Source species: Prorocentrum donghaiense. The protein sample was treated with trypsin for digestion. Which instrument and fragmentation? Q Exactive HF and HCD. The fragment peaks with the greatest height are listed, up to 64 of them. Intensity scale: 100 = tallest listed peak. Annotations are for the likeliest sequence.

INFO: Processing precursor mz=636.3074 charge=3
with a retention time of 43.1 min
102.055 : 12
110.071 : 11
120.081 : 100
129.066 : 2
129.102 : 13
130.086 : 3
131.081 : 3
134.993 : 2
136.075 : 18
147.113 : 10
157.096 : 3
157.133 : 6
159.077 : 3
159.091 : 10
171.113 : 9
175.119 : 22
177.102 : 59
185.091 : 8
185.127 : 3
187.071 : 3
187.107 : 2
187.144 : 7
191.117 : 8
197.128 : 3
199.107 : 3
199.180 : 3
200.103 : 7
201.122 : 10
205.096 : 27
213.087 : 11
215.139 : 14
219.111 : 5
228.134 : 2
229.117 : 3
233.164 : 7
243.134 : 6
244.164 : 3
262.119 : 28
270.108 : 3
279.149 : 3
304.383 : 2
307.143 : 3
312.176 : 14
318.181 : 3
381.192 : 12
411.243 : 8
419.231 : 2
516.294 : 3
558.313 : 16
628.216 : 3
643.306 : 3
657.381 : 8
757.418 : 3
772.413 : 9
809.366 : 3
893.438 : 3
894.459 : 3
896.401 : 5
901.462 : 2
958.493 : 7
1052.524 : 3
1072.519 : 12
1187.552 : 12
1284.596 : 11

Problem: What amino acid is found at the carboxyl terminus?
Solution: Arginine [R].

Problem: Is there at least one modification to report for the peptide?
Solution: No, none.

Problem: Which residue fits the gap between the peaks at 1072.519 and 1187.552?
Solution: The difference is 115.033, which corresponds to aspartate (D), residue mass 115.027.

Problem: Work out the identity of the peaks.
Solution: 175.119 [y1] | 312.176 [y2] | 411.243 [y3] | 558.313 [y4] | 657.381 [y5] | 772.413 [y6] | 901.462 [y7] | 1072.519 [y10] | 1187.552 [y11] | 1284.596 [y12] | 205.096 [b2] | 262.119 [b3] | 177.102 [a2] | 159.077 [internal GE-CO] | 171.113 [internal TP-CO] | 185.091 [internal PD-CO] | 187.071 [internal GE] | 187.144 [internal IT-CO] | 197.128 [internal IT-H2O] | 199.107 [internal TP] | 213.087 [internal PD] | 215.139 [internal IT] | 270.108 [internal PDG] | 318.181 [internal GFI] | 419.231 [internal GFIT] | 102.055 [immonium E] | 110.071 [immonium H] | 120.081 [immonium F]

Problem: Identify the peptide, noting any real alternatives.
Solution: GFGFITPDGGGEDVFVHR
Certainty: 0.99
Close rivals: none

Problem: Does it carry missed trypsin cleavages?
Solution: Zero missed sites.

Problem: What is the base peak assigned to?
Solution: The ion observed at m/z 120.081 is immonium F. It represents the immonium ion of phenylalanine.

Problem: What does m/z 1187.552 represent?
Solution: The peak at m/z 1187.552 is the ion y11, which here means the last 11 residues (DGGGEDVFVHR), charge 1+.

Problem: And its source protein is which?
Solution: CSD domain-containing protein (PCOR1329_LOCUS52601, A0ABN9UXJ0, Prorocentrum cordatum), residues 14 to 31; number of other genes with the same peptide: 3.